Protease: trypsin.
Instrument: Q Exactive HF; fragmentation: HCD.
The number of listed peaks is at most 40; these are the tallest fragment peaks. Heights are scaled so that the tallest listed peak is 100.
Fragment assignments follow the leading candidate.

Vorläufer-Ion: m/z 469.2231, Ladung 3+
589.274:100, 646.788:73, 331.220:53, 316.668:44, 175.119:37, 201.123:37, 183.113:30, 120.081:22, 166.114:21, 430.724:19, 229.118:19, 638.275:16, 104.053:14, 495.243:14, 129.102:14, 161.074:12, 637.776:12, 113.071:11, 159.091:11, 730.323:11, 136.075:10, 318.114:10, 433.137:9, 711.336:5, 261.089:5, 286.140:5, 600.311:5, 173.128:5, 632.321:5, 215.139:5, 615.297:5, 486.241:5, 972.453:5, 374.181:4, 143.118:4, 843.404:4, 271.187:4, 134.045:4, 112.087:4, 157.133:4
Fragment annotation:
imm(M)	104.05
imm(R-NH3)	112.09
imm(W)	159.09
y2++	166.11
y1	175.12
a2	201.12
b2	229.12
ME internal	261.09
b3	286.14
y4++	316.67
GME internal	318.11
y2	331.22
y5++	374.18
y6++	430.72
DGME internal	433.14
y7-H2O++	486.24
y7++	495.24
y9++	589.27
y4-NH3	615.30
y4	632.32
y10-H2O++	637.78
y10-NH3++	638.28
y10++	646.79
y5-NH3	730.32
y6-NH3	843.40
y7-NH3	972.45
Candidate sequences:
1) LDGMELDWDRR - confident
Share of listed intensity explained: 80%; Bonds covered: 9 of 10; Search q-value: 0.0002; Precursor neutral mass: 1404.647 Da; Stretches of unproven order: W8-D9